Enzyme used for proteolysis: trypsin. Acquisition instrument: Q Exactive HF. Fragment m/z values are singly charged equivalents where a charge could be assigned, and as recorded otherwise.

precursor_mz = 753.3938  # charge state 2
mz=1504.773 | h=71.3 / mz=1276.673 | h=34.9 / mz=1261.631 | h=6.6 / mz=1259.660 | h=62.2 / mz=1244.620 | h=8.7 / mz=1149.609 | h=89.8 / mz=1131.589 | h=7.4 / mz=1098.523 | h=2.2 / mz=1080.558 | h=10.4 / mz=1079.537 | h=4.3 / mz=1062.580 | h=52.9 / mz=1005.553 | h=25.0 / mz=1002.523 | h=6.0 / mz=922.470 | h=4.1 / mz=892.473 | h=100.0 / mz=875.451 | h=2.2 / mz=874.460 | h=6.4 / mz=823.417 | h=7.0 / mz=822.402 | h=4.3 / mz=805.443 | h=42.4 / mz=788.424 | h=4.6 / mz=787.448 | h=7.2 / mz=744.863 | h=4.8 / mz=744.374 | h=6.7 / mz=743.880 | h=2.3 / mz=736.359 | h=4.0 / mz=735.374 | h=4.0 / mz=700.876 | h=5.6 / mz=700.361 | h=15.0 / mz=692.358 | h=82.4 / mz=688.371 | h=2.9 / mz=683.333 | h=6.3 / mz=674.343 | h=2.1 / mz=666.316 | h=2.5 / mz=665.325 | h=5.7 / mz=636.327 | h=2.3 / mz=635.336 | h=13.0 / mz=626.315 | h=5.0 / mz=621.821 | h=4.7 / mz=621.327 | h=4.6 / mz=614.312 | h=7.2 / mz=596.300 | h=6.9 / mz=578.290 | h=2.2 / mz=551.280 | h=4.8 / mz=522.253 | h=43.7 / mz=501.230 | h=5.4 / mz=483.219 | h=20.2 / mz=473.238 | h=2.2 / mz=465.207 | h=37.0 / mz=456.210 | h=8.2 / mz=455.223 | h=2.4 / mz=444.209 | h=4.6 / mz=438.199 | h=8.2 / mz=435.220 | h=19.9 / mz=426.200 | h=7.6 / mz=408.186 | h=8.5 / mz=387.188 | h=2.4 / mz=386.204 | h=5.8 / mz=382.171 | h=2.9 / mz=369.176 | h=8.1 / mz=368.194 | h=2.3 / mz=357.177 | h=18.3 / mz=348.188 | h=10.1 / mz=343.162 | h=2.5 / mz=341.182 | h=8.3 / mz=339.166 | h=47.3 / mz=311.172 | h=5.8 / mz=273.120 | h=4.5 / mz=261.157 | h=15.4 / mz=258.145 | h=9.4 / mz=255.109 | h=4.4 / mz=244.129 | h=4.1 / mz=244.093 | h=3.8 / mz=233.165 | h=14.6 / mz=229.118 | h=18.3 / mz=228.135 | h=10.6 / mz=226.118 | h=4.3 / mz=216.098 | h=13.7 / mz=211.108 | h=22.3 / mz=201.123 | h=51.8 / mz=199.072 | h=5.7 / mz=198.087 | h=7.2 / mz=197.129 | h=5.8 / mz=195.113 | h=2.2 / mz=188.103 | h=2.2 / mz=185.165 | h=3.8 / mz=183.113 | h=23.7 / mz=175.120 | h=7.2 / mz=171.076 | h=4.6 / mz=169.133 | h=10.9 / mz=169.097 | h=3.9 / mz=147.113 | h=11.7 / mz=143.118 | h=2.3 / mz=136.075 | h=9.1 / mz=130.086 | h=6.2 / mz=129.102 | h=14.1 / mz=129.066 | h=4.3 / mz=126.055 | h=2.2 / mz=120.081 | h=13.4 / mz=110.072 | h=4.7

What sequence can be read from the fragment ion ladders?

Charge 2+ and m/z 753.3938 put the neutral mass of the precursor at 1504.773 Da.

y ions in order from the C-terminus, measured from water plus a proton (19.018):
y1 147.113: +128.095 = K
y2 261.157: +114.044 = N
y3 348.188: +87.031 = S
y4 435.220: +87.032 = S
y5 522.253: +87.033 = S
y6 635.336: +113.083 = L/I
y7 692.358: +57.022 = G
y8 805.443: +113.085 = L/I
y9 892.473: +87.030 = S
y10 1005.553: +113.080 = L/I
y11 1062.580: +57.027 = G
y12 1149.609: +87.029 = S
Intact peptide (MH+) less the final y ion: 356.17 = a gap (residues unknown)

From a start of one proton (1.007), the b ions read from the N-terminal end:
b2 229.118: +228.111 = a mass that would fit D + L/I, or E + V, or M + P
b3 357.177: +128.059 = Q
b4 444.209: +87.032 = S
b5 501.230: +57.021 = G
b6 614.312: +113.082 = L/I

Together the steps give (228.111 Da)QSGLSLGLSSSNK, with each open stretch written as its mass. I and L are not distinguished.

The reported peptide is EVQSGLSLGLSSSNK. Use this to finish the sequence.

Gap 228.111 -> EV (228.111)
The whole peptide comes to 1504.773 Da, against 1504.773 measured.

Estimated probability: 99%
Peaks accounted for:
y1 147.113
y2 261.157
y3 348.188
y4 435.220
y5 522.253
y6 635.336
y7 692.358
y8 805.443
y9 892.473
y10 1005.553
y11 1062.580
y12 1149.609
b2 229.118
b3 357.177
b4 444.209
b5 501.230
b6 614.312
y1-H2O 129.102
y1-NH3 130.086
y2-NH3 244.129
y7-H2O 674.343
y9-H2O 874.460
y9-NH3 875.451
y13-H2O 1259.660
b2-H2O 211.108
b3-H2O 339.166
b4-H2O 426.200
b5-H2O 483.219
b6-H2O 596.300
b7-H2O 683.333
a2 201.123
a5 473.238
QS-CO internal 188.103
QS-H2O internal 198.087
QS internal 216.098
VQ internal 228.135
QSG-H2O internal 255.109
SGL internal 258.145
QSG internal 273.120
QSGL internal 386.204